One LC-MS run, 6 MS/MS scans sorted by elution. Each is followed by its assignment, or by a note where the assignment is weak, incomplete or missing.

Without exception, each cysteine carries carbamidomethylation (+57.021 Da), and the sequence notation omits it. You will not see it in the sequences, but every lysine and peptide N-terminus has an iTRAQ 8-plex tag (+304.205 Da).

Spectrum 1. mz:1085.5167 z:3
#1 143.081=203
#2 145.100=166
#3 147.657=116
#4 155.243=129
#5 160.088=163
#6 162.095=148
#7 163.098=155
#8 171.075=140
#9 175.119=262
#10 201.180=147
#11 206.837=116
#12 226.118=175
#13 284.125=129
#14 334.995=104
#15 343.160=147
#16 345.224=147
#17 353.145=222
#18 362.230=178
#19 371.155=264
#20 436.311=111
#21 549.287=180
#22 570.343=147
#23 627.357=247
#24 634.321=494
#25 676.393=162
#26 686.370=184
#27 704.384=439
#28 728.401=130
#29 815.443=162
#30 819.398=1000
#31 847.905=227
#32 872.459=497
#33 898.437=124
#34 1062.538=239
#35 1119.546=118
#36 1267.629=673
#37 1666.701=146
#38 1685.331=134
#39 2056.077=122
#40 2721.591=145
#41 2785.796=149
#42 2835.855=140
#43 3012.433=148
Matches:
- GPTGSP(ox)GTSGP(ox)P(ox)GSAGP(ox)P(ox)GSP(ox)GPQGSTGPQGIR: 0.35
- anything else: 0.65
Interpreted peaks: 819.398 is y17^2, 1267.629 is y13, 872.459 is y9, 634.321 is y13^2, 704.384 is b5, 371.155 is int SGP(ox)P(ox), 175.119 is y1, 627.357 is y6, 1062.538 is b9, 847.905 is y18^2, 143.081 is int P(ox)G-28, 686.370 is b5-18, 549.287 is y11^2, 362.230 is b1, 226.118 is int PQ, 676.393 is a5, 815.443 is y8, 343.160 is int PTGS, 345.224 is y3, 570.343 is y5, 171.075 is int P(ox)G, 728.401 is y7, 284.125 is int GP(ox)P(ox), 1119.546 is b10

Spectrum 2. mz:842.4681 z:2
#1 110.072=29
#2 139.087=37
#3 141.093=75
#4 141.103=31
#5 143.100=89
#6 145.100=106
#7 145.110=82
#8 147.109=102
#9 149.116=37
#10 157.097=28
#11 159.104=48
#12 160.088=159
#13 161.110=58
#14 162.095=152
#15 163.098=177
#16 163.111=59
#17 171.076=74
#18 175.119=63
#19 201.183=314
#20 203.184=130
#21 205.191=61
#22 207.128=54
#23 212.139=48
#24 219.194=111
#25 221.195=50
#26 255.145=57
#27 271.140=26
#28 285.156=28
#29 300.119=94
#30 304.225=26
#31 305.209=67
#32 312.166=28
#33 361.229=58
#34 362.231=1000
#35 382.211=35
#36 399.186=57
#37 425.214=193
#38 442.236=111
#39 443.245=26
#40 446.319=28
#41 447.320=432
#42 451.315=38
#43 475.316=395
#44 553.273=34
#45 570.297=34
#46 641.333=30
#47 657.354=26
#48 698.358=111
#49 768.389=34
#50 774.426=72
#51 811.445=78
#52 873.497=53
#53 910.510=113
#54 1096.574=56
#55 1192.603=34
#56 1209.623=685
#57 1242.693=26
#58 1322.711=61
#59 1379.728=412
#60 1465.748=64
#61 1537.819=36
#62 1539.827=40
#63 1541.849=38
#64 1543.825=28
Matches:
- GLP(ox)GEVLGAQP(ox)GPR: 0.75
- anything else: 0.25
Interpreted peaks: 362.231 is b1, 1209.623 is y12, 447.320 is a2, 475.316 is b2, 425.214 is y4-17, 910.510 is y9, 442.236 is y4, 698.358 is y7, 300.119 is int P(ox)GE, 811.445 is y8, 171.076 is int P(ox)G, 774.426 is b5, 175.119 is y1, 1322.711 is y13, 399.186 is int P(ox)GEV, 255.145 is y2-17, 1096.574 is y11, 873.497 is b6, 570.297 is y5, 1192.603 is y12-17, 553.273 is y5-17, 641.333 is y6, 312.166 is y3-17, 1242.693 is b10

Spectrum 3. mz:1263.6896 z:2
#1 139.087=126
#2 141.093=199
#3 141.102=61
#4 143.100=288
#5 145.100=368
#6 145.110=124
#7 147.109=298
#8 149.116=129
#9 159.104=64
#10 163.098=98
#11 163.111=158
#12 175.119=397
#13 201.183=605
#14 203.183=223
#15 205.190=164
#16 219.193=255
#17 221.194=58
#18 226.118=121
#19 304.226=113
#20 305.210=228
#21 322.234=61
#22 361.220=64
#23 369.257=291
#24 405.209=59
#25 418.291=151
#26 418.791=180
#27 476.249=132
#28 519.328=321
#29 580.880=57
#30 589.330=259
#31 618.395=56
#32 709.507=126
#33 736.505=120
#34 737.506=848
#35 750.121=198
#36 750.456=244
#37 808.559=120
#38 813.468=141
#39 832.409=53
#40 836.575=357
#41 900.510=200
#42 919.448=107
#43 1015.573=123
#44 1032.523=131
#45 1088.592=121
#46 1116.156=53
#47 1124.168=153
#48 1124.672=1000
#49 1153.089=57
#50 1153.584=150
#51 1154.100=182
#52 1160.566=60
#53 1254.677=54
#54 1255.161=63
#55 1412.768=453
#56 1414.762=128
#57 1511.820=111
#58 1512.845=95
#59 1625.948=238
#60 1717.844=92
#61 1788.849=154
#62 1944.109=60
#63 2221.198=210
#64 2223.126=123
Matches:
- KATQQAEQLSNELATER as its M+1 isotope: 0.99
Interpreted peaks: 737.506 is b1, 175.119 is y1, 589.330 is y5, 1788.849 is y16, 476.249 is y4, 1032.523 is y9, 709.507 is a1, 808.559 is b2, 919.448 is y8, 1717.844 is y15, 405.209 is y3, 1254.677 is prec-17^2, 832.409 is y7

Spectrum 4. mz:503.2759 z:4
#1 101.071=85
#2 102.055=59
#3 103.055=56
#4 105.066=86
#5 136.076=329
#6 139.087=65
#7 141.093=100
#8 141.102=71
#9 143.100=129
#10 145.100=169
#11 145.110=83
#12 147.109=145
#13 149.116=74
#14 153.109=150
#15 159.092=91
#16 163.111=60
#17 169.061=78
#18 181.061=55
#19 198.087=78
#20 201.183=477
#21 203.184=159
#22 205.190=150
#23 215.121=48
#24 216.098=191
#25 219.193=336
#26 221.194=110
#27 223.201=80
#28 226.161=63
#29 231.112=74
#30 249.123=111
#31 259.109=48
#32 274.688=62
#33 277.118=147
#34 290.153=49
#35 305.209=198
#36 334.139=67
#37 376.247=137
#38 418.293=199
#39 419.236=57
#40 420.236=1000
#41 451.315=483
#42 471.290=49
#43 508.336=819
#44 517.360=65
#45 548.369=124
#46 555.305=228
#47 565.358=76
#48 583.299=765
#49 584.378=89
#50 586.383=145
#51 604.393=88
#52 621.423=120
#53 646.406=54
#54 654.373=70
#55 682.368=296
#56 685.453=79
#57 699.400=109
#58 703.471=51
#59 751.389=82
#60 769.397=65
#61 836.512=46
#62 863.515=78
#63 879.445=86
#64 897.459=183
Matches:
- DYVSQFEGSALGK as its M+1 isotope: 0.99
Interpreted peaks: 420.236 is b1, 508.336 is y2, 583.299 is b2, 451.315 is y1, 136.076 is imm(Y), 682.368 is b3, 555.305 is a2, 305.209 is cleaved tag, 216.098 is int SQ, 897.459 is b5, 277.118 is int FE, 621.423 is y3, 249.123 is int FE-28, 604.393 is y3-17, 879.445 is b5-18, 101.071 is imm(Q), 751.389 is b4-18, 198.087 is int SQ-18, 654.373 is a3, 334.139 is int FEG, 769.397 is b4, 226.161 is y1^2, 102.055 is imm(E), 836.512 is y6

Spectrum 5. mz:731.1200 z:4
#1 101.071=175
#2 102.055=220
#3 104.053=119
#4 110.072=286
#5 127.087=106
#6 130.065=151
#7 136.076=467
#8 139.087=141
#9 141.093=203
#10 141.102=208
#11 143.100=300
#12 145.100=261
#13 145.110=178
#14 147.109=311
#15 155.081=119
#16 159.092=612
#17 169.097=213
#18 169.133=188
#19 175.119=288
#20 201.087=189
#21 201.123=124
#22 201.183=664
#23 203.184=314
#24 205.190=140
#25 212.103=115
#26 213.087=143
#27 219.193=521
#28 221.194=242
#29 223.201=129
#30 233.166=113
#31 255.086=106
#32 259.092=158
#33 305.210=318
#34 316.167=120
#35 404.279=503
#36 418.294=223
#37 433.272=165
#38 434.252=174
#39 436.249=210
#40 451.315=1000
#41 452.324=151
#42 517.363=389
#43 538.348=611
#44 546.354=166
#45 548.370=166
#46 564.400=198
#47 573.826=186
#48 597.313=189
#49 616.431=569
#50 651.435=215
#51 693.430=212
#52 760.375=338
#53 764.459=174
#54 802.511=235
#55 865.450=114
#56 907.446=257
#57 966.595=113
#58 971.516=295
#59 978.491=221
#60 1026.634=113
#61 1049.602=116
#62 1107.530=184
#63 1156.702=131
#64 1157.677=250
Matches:
- EYYFAEAQ(deam)IADFSDPAFISK: 0.55
- EYYFAEAQIADFSDPAFISK as its M+1 isotope: 0.35
Either deamidation, or the instrument picked a heavier isotope.
Interpreted peaks for the leading candidate: 451.315 is y1, 538.348 is y2, 136.076 is imm(Y), 760.375 is b3, 305.210 is cleaved tag, 907.446 is b4, 978.491 is b5, 102.055 is imm(E), 651.435 is y3, 597.313 is b2, 1107.530 is b6, 434.252 is b1, 316.167 is int PAF, 966.595 is y6

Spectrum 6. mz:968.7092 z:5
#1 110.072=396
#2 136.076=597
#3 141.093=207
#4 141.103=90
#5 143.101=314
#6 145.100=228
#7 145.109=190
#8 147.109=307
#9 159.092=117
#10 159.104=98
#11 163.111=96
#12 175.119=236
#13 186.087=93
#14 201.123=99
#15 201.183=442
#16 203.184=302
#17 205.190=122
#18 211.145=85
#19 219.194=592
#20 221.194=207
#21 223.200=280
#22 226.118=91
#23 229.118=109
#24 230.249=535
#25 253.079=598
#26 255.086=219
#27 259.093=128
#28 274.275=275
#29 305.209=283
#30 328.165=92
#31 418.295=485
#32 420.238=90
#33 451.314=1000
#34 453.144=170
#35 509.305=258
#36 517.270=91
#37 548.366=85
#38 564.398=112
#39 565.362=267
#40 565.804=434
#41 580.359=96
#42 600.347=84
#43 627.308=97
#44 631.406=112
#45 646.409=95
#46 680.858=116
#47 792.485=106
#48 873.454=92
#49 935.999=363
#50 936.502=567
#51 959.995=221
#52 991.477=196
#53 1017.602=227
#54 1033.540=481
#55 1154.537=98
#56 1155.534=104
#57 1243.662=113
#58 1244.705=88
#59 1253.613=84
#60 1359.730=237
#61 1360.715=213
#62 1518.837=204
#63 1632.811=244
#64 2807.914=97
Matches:
- DLIADSNPMVVANAVAALSEISESHPNSNLLDLNPQNINK as its M+3 isotope: 0.45
- DLIADSNPMVVANAVAALSEISESHPNSN(deam)LLDLNPQNINK as its M+2 isotope: 0.15
- DLIADSNPMVVANAVAALSEISESHPN(deam)SNLLDLNPQNINK as its M+2 isotope: 0.15
- DLIADSNPMVVAN(deam)AVAALSEISESHPNSNLLDLNPQNINK as its M+2 isotope: 0.10
Either deamidation, or the instrument picked a heavier isotope.
Interpreted peaks for the leading candidate: 451.314 is y1, 1033.540 is b7, 110.072 is imm(H), 305.209 is cleaved tag, 565.362 is y2, 509.305 is y6^2, 1359.730 is y9, 1017.602 is y6, 1360.715 is b10, 792.485 is y4, 646.409 is b3, 328.165 is int PMV, 420.238 is b1, 1244.705 is y8

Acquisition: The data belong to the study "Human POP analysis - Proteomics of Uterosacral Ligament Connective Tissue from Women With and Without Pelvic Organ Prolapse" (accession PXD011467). Organism of origin: Homo sapiens. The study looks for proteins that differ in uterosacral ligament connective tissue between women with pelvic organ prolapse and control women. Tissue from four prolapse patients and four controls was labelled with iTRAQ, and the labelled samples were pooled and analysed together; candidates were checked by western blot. Recorded for this sample: material: uterosacral ligament connective tissue. Digestion: trypsin. Acquisition instrument: Q Exactive.